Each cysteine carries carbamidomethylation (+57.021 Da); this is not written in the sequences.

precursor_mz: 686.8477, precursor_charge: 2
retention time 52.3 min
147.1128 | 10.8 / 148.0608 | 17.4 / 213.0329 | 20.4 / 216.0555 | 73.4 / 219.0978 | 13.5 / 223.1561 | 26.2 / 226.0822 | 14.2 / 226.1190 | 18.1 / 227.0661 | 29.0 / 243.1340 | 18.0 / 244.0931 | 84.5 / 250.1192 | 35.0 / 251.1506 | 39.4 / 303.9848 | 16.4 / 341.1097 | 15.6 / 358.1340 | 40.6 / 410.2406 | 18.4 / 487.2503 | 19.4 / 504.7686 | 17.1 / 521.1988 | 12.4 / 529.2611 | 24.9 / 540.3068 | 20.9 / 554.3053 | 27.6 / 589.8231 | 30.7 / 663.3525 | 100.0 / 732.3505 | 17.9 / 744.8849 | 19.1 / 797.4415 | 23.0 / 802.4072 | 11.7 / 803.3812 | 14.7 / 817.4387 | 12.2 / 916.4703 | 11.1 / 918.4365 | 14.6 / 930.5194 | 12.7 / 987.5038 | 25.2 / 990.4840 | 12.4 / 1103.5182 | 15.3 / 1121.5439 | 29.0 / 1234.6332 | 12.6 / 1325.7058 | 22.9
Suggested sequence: GIVNAWSSAPQDK (confidence 90%)
Modifications: none | Monoisotopic mass: 1371.6783 Da | Error: +1.9 ppm | Matched intensity: 8% | Bonds covered: 5 of 12 | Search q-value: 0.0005 | Organism: Danio rerio | Precursor neutral mass: 1371.681 Da
Annotated peaks: 147.1128 -> y1, 487.2503 -> y4, 732.3505 -> y7, 918.4365 -> y8, 1103.5182 -> y10

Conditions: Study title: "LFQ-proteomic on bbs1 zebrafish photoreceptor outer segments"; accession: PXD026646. The sample was obtained from Danio rerio. The sample: material: photoreceptor outer segments (retina); genotype: bbs1 knockout; time: adult, 5 months; extract: sucrose gradient enriched outer segments. The protease used was trypsin. Recorded with HCD fragmentation (instrument: Q Exactive HF).